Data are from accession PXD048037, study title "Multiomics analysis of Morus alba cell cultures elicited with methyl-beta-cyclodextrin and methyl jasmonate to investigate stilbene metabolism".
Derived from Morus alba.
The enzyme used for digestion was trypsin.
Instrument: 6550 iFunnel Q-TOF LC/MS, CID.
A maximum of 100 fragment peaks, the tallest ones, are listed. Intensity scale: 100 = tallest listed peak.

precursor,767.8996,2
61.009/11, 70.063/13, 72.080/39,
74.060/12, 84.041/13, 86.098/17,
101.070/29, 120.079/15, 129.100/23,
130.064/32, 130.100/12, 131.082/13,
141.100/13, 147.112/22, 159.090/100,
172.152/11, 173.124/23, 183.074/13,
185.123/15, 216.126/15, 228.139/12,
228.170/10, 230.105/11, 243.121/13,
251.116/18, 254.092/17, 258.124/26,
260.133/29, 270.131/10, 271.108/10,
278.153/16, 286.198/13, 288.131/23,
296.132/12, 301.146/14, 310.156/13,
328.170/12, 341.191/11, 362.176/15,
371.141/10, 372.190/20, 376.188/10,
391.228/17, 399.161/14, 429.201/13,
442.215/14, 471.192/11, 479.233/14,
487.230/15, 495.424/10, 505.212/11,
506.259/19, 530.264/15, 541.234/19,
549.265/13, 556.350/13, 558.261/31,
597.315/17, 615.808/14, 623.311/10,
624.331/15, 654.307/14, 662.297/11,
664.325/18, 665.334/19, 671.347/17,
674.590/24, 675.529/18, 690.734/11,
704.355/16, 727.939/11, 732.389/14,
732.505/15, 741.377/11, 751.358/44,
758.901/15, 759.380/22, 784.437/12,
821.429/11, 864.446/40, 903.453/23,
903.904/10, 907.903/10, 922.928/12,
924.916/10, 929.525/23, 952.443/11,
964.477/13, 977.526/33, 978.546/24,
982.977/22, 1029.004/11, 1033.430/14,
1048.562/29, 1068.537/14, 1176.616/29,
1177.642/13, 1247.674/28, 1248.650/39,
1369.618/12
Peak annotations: 147.112 y(1) +K, 278.153 y(2) +M, 391.228 y(3) +L, 506.259 y(4) +D, 664.325 y(6) +SA, 751.358 y(7) +S, 376.188 y(7)++, 864.446 y(8) +L, 977.526 y(9) +L, 1048.562 y(10) +A, 1176.616 y(11) +Q, 1247.674 y(12) +A, 624.331 y(12)++, 288.131 b(2) +WT, 487.230 b(4) +AQ, 558.261 b(5) +A, 671.347 b(6) +L, 784.437 b(7) +L, 129.100 y(1)-H2O, 615.808 y(12)-NH3++, 541.234 b(5)-NH3, 654.307 b(6)-NH3, 260.133 a(2), 530.264 a(5), 758.901 p-H2O++, 759.380 p-NH3++, 301.146 internal TAQ, 74.060 imm T, 86.098 imm L/I, 101.070 imm Q, 159.090 imm W
Best match: WTAQALLSSADLMK, 0.99
Modifications: none; Explained intensity: 42%; Bond coverage: 11 of 13; Neutral mass: 1533.785 Da; Order not shown by the fragments: W1-T2, S9-A10